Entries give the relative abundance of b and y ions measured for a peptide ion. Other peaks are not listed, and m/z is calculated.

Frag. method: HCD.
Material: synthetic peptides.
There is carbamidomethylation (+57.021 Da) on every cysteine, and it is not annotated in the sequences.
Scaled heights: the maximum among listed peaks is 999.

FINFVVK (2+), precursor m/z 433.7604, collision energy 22
147.113 80 y1
246.181 80 y2
261.160 310 b2
345.250 30 y3
360.226 20 y6^2
375.203 40 b3
492.318 70 y4
522.271 20 b4
606.361 999 y5
621.340 20 b5
719.445 160 y6

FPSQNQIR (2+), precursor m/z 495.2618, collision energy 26
175.119 30 y1
245.128 90 b2
288.203 20 y2
332.160 20 b3
373.201 50 y6^2
416.262 20 y3
421.728 999 y7^2
460.219 10 b4
530.305 80 y4
658.363 60 y5
745.395 350 y6
842.448 90 y7

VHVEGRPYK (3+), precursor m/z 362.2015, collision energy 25
147.113 100 y1
237.135 700 b2
310.679 275 y5^2
336.203 100 b3
339.688 50 b6^2
375.201 150 y6^2
388.214 25 b7^2
407.229 75 y3
424.735 999 y7^2
465.246 25 b4
469.746 150 b8^2
493.264 800 y8^2
620.352 300 y5
749.394 350 y6
848.462 75 y7

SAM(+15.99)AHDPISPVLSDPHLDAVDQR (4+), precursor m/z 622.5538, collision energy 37
159.076 70 b2
175.119 70 y1
303.178 999 y2
306.112 50 b3
315.121 60 b6^2
363.647 50 b7^2
377.149 20 b4
418.204 60 y3
477.244 290 y8^2
514.208 80 b5
517.273 60 y4
525.770 589 y9^2
588.310 280 y5
626.799 50 y11^2
629.235 460 b6
683.341 130 y12^2
703.337 360 y6
726.288 150 b7
732.876 80 y13^2
781.402 60 y14^2
816.421 450 y7
839.372 130 b8
926.404 80 b9
950.449 20 b18^2
953.480 100 y8
1050.533 380 y9
1122.525 20 b11
1165.560 30 y10
1252.592 70 y11
1365.676 20 y12

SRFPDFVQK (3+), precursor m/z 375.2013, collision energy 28
147.113 260 y1
187.624 30 y3^2
244.140 450 b2
261.158 80 y4^2
275.171 240 y2
302.148 60 b5^2
367.198 60 y6^2
374.240 330 y3
391.209 999 b3
521.308 310 y4
603.289 839 b5
636.335 170 y5
733.388 20 y6
750.357 190 b6

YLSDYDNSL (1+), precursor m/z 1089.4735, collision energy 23
219.134 10 y2
277.155 110 b2
333.177 80 y3
364.187 80 b3
448.204 100 y4
479.214 310 b4
611.267 390 y5
642.277 559 b5
726.294 210 y6
757.304 949 b6
813.326 669 y7
871.347 629 b7
926.410 70 y8
958.379 999 b8

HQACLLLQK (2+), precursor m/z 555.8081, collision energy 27
147.113 300 y1
249.100 260 b4^2
266.125 759 b2
275.171 300 y2
305.642 70 b5^2
337.162 80 b3
362.184 170 b6^2
387.731 10 y6^2
388.255 280 y3
418.726 100 b7^2
487.279 80 y8^2
497.193 80 b4
501.340 120 y4
610.277 300 b5
614.424 60 y5
723.361 679 b6
774.454 160 y6
836.445 559 b7
845.491 999 y7
964.503 250 b8
973.550 549 y8

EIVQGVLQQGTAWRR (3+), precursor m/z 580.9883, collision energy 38
175.119 270 y1
243.134 280 b2
331.220 10 y2
342.202 20 b3
373.706 30 y6^2
437.736 70 y7^2
501.765 140 y8^2
517.299 20 y3
558.307 300 y9^2
588.336 30 y4
607.841 100 y10^2
636.352 999 y11^2
689.384 10 y5
700.381 549 y12^2
746.406 50 y6
749.916 470 y13^2
806.458 10 y14^2
874.464 30 y7
1002.523 30 y8
1115.607 40 y9

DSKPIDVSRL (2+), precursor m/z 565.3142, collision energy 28
331.161 50 b3
375.235 20 y3
400.237 140 y7^2
464.285 160 y8^2
474.303 80 y4
499.767 20 b9^2
507.801 150 y9^2
541.298 10 b5
589.330 90 y5
656.325 20 b6
702.414 50 y6
799.467 999 y7

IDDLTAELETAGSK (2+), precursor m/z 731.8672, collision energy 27
147.113 20 y1
229.118 250 b2
234.145 30 y2
291.166 90 y3
344.145 999 b3
362.203 80 y4
457.229 120 b4
463.251 160 y5
503.756 20 y10^2
558.277 110 b5
592.294 220 y6
629.314 50 b6
705.378 320 y7
758.357 60 b7
834.420 430 y8
871.441 10 b8
905.457 769 y9
1006.505 899 y10
1119.589 110 y11
1234.616 200 y12
1349.643 130 y13

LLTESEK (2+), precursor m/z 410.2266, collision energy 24
147.113 50 y1
227.175 220 b2
328.223 20 b3
363.187 90 y3
492.230 40 y4
593.278 999 y5
706.362 280 y6

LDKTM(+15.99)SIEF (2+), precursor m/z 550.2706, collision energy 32
166.086 999 y1
229.118 137 b2
295.129 116 y2
346.668 74 b6^2
357.213 137 b3
458.261 74 b4
605.296 116 b5
692.328 368 b6
805.412 189 b7
871.423 168 y7
934.455 158 b8
986.450 116 y8

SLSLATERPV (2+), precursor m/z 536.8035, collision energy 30
118.086 120 y1
201.123 709 b2
215.139 250 y2
288.155 260 b3
500.283 170 y4
601.330 659 y5
672.367 999 y6
785.452 330 y7
858.468 130 b8
872.484 909 y8